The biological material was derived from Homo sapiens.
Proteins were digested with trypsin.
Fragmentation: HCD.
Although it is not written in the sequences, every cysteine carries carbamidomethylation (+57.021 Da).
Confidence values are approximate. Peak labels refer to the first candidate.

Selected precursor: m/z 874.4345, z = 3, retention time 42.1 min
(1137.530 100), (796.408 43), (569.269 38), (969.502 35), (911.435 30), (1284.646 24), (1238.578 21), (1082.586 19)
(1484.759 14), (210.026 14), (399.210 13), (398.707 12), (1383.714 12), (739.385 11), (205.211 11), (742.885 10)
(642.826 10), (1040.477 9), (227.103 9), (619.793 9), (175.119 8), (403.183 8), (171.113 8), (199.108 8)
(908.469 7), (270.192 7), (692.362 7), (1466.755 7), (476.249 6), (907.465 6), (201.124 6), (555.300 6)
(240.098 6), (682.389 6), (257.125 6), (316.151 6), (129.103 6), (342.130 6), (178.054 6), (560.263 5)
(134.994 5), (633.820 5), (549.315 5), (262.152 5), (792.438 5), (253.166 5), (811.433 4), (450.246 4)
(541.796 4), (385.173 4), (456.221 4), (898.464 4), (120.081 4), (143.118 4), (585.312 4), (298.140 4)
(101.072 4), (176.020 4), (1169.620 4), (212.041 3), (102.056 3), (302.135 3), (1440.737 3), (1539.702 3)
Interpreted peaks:
- y1, 175.119
- y2, 262.152
- y3, 399.210
- y5, 555.300
- y7, 739.385
- y8, 796.408
- y8^2, 398.707
- y9, 911.435
- y9^2, 456.221
- y10, 1040.477
- y11, 1137.530
- y11^2, 569.269
- y12, 1238.578
- y12^2, 619.793
- y15, 1539.702
- b2, 270.192
- b6, 682.389
- b7, 811.433
- b8, 898.464
- b9, 969.502
- b10, 1082.586
- b10^2, 541.796
- b11, 1169.620
- b11^2, 585.312
- b12, 1284.646
- b12^2, 642.826
- b13, 1383.714
- b13^2, 692.362
- b14, 1484.759
- b14^2, 742.885
- y11-H2O^2, 560.263
- b2-NH3, 253.166
- b9-H2O^2, 476.249
- b12-H2O^2, 633.820
- b14-H2O, 1466.755
- internal TP-CO, 171.113
- internal TP, 199.108
- internal SI, 201.124
- internal PE, 227.103
- internal SID-H2O, 298.140
- internal SDV, 302.135
- internal SID, 316.151
- internal PEN(+0.98), 342.130
- internal SDVT, 403.183
- immonium E, 102.056
Likeliest peptide: LRPSIDESAISDVTPEN(+0.98)GPSGVHSR
Certainty: confident, 99%
Calculated monoisotopic mass: 2620.2729 Da | Mass error: +3.3 ppm | Share of listed intensity explained: 84% | Cleavages seen: 18 of 24 | Precursor neutral mass: 2620.282 Da | Residues whose order the peaks leave open: L1-R2, P3-D6, P19-S20, G21-V22